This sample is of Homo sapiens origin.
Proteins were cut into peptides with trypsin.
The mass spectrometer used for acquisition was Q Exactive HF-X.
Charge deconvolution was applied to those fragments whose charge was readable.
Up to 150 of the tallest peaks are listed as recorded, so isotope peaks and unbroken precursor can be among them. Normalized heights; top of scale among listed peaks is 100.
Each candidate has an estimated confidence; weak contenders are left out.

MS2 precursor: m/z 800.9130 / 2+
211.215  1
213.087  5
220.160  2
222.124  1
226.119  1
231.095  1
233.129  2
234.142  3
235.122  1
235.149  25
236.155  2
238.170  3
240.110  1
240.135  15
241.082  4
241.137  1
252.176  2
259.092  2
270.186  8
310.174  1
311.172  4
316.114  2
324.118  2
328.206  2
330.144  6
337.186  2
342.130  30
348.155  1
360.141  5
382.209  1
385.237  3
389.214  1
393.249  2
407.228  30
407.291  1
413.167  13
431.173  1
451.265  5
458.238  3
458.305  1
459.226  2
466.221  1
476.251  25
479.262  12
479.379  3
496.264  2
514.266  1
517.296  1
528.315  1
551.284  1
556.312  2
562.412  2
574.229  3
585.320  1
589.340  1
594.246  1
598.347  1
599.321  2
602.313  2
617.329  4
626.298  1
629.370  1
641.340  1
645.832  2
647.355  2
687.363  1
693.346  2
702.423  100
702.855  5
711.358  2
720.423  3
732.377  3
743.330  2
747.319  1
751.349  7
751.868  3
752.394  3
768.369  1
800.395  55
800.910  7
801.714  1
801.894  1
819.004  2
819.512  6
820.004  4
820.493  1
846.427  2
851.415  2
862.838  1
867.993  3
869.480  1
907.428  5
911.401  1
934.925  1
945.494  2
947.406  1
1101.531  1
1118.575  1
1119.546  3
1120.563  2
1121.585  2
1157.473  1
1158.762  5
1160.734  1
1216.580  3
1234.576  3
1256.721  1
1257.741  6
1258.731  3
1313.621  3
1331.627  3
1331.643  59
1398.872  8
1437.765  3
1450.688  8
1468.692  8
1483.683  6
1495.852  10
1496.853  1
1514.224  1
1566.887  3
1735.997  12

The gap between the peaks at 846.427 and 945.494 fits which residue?
Gap 99.067: valine (V), residue mass 99.068.

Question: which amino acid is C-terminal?
Residue: lysine (K).

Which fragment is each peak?
238.17 = y2 +SK[+4.0251], 385.24 = y3 +F, 585.32 = y5 +AE, 732.38 = y6 +F, 846.43 = y7 +N, 945.49 = y8 +V, 1119.55 = y10 +SS, 1234.58 = y11 +D, 1331.64 = y12 +P, 1468.69 = y13 +H, 270.19 = b2 +K[+4.0251]H, 1216.58 = b11, 1450.69 = b13 +FS, 220.16 = y2-H2O, 496.26 = y4-H2O, 1101.53 = y10-H2O, 1313.62 = y12-H2O, 252.18 = b2-H2O, 551.28 = b5-H2O, 851.42 = b8-H2O, 800.91 = precursor^2, 330.14 = int(FAE-H2O), 348.16 = int(FAE)

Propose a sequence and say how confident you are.
K[+4.0251]HPDSSVNFAEFSK[+4.0251]
Estimated confidence: 99%
Other candidates: none

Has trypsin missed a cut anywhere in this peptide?
There are none.

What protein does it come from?
High mobility group protein B2 (HMGB2, P26583), residues 30 to 43.

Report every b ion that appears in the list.
b2, b11 and b13.

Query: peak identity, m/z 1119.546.
m/z 1119.546 is labelled y10, which refers to the last 10 residues (SSVNFAEFSK), charge 1+.